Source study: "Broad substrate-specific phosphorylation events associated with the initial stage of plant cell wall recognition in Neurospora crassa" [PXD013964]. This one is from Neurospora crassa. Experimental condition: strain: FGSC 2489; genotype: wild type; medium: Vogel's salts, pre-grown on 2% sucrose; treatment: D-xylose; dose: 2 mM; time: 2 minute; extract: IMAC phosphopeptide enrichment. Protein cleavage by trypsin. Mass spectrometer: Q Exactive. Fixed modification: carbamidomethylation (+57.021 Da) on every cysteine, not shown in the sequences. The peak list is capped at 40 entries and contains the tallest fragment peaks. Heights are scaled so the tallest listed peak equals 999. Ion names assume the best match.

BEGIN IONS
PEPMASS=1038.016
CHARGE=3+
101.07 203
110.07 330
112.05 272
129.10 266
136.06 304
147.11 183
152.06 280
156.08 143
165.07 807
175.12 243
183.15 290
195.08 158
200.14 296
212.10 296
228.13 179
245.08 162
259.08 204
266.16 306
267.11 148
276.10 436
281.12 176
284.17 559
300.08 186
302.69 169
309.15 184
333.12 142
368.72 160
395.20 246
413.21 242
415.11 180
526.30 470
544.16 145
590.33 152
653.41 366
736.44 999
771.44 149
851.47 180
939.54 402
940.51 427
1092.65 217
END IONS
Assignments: y1 +K at 147.11 | y2 +H at 284.17 | y3 +E at 413.21 | y4 +L at 526.30 | y6 +PI at 736.44 | y6^2+ at 368.72 | y7 +D at 851.47 | b2 +M(ox)Q at 276.10 | b3 +G at 333.12 | y1-18 at 129.10 | y2-18 at 266.16 | y3-18 at 395.20 | b2-64 at 212.10 | b2-17 at 259.08 | int. PILEH at 590.33 | Q immonium at 101.07 | H immonium at 110.07
Peptide: M(ox)QGEDGEDSDDEDS(ph)DDEDT(ph)DPILEHK
Confidence: unlikely, 35%
Other possibilities: M(ox)QGEDGEDS(ph)DDEDS(ph)DDEDTDPILEHK [unlikely, 30%]; M(ox)QGEDGEDS(ph)DDEDSDDEDT(ph)DPILEHK [unlikely, 25%]
Localization is not certain.
Protein's organism: Neurospora crassa
Neutral mass: 3111.026 Da